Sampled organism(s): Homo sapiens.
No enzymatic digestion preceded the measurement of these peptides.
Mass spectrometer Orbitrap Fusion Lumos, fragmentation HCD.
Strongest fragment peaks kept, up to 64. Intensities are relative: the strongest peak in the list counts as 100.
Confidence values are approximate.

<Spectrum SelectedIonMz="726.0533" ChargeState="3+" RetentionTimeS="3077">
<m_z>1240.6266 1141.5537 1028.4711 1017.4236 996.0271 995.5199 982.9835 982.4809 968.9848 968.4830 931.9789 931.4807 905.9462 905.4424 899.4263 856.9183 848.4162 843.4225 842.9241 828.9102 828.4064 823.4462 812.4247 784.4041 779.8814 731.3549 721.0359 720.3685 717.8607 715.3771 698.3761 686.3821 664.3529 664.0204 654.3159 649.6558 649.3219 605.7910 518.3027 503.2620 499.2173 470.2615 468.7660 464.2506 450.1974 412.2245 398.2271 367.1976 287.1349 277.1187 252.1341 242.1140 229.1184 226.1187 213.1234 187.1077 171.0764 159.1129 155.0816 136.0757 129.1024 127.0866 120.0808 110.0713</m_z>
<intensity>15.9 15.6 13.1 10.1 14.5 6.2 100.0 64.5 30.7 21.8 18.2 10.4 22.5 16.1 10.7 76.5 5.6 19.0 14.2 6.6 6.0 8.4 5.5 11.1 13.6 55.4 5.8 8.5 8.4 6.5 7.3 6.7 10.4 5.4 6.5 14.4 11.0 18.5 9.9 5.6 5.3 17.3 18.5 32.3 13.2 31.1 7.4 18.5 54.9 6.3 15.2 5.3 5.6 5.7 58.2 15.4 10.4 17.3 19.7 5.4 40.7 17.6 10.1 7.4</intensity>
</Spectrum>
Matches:
* SVKAQTAHIVLEDGTKMKGY (almost certain, 99%)
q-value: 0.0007
Protein: Carbamoyl-phosphate synthase [ammonia], mitochondrial (CPS1, P31327)
Residues: 40-59
Taxon: Homo sapiens
Neutral mass: 2175.138 Da
Residues the ladder does not order: S1-V2, A4-A7, G14-M17, K18-Y20
Fragment ions: imm H at 110.0713; imm Y at 136.0757; a2 at 159.1129; b2 at 187.1077; y3 at 367.1976; b8^2 at 412.2245; b9^2 at 468.7660; b10^2 at 518.3027; y18^3 at 664.0204; y18^3 M+1 at 664.3529; b7 at 686.3821; p-NH3^3 at 720.3685; y7 at 784.4041; b8 at 823.4462; y8 at 899.4263; y17^2 at 931.4807; y17^2 M+1 at 931.9789; y18^2 at 995.5199; y18^2 M+1 at 996.0271; y9 at 1028.4711; y10 at 1141.5537; y11 at 1240.6266